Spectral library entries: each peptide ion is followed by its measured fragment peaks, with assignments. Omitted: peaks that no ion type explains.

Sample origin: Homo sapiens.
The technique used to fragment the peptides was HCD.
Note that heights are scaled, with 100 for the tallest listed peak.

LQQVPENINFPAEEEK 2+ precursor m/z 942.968
[101.071,30] [immonium Q], [102.055,5] [immonium E],
[120.081,9] [immonium F], [129.102,23] [y1-H2O],
[130.086,4] [y1-NH3], [147.113,15] [y1],
[169.133,4] [VP-CO internal], [197.128,8] [VP internal],
[200.139,28] [QV-CO internal], [214.155,8] [a2],
[225.123,16] [b2-NH3], [227.102,4] [PE internal],
[228.134,24] [QV internal], [242.149,76] [b2],
[257.123,8] [QQ internal], [276.155,4] [y2],
[298.138,8] [PAE internal], [341.145,9] [PEN internal],
[353.181,4] [b3-NH3], [370.208,100] [b3],
[387.185,4] [y3-H2O], [441.283,5] [a4],
[454.225,9] [QVPE internal], [469.280,16] [b4],
[556.222,4] [PAEEE internal], [684.320,4] [y6-H2O],
[702.327,67] [y6], [715.338,9] [PENINF internal],
[849.388,17] [y7], [946.399,4] [y8-NH3],
[963.433,21] [y8], [1076.521,4] [y9],
[1190.555,4] [y10], [1416.661,70] [y12]
Assignment confidence: 0.99